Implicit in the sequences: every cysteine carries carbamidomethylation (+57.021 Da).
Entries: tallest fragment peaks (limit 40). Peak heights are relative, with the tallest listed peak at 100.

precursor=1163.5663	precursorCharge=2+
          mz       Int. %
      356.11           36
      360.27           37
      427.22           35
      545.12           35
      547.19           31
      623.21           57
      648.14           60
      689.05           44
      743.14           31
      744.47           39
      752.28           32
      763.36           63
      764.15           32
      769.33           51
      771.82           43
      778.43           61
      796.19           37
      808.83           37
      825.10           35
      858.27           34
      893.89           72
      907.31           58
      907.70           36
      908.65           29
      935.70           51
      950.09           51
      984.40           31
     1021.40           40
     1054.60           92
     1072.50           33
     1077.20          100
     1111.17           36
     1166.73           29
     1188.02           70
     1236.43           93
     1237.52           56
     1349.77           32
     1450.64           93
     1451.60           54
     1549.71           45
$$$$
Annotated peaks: y6 at 778.43, y7 +E at 907.31, y10 +SEI at 1236.43, y11 +L at 1349.77, y12 +T at 1450.64, y13 +V at 1549.71, b5 at 547.19, b8-H2O at 858.27, y10 iso1 at 1237.52, y12 iso1 at 1451.60
Peptide call: SGIECETVTLSEIEYQQALR
Est. probability: 0.90
Error: +0.9 ppm
Bond coverage: 7 of 19
Protein match: MazG nucleotide pyrophosphohydrolase (Tery_2149, Q113E1)
Location: 20-39
Taxon: Trichodesmium erythraeum
Order taken from the database: S1-C5, E6-T7, S11-I13, Y15-R20

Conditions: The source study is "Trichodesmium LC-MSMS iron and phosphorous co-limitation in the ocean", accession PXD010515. The origin of the sample is Trichodesmium erythraeum IMS101. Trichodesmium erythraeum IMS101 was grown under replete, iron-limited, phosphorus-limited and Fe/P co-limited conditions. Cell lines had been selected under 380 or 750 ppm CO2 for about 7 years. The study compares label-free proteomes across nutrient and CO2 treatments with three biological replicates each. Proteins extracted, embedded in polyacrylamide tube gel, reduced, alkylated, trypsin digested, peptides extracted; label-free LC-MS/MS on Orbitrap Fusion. Digest: trypsin. The data come from Orbitrap Fusion. The fragment scans are low resolution (about ±0.5 m/z).